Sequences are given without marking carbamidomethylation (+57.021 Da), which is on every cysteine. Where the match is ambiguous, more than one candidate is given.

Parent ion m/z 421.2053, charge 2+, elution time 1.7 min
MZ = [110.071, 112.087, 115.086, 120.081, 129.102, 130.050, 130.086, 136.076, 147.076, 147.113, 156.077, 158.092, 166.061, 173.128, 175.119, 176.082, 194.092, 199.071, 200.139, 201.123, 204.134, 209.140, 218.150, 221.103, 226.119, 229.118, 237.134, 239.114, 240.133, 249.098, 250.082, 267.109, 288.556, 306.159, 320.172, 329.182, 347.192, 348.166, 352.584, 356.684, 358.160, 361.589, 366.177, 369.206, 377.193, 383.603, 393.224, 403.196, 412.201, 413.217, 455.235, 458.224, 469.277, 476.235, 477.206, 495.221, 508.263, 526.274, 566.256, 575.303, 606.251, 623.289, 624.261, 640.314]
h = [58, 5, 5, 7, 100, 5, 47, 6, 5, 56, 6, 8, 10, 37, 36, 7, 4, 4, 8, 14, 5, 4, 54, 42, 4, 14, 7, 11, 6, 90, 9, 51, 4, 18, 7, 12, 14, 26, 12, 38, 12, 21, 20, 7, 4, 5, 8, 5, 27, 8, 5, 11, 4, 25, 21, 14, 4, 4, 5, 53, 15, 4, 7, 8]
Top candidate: EHVEEAK
Confidence: 0.99
PTMs: none
Precursor error: -2.0 ppm
Backbone bonds with an ion: 6 of 6
From protein: Syntaxin-3 (STX3, A0AAA9TUV7)
Observed mass: 840.396 Da
Peptide ends: one end was not made by the enzyme
Residues whose order the peaks leave open: none
Labelled peaks: imm H at 110.071, y1-H2O at 129.102, y1-NH3 at 130.086, y1 at 147.113, y2-H2O at 200.139, y2-NH3 at 201.123, internal HV-CO at 209.140, y2 at 218.150, internal VE at 229.118, internal HV at 237.134, a2 at 239.114, b2-H2O at 249.098, b2 at 267.109, y3-H2O at 329.182, y3 at 347.192, b3-H2O at 348.166, y6^2 at 356.684, internal VEE at 358.160, b3 at 366.177, parent-H2O^2 at 412.201, y4-H2O at 458.224, y4 at 476.235, b4-H2O at 477.206, b4 at 495.221, y5 at 575.303, b5-H2O at 606.251, b5 at 624.261

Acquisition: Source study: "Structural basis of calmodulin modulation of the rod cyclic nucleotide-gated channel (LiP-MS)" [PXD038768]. The sample under study is from Bos taurus. The sample: material: rod outer segment membranes. The digestion used trypsin. Fragmentation was carried out by HCD, with Orbitrap Exploris 480 as the instrument.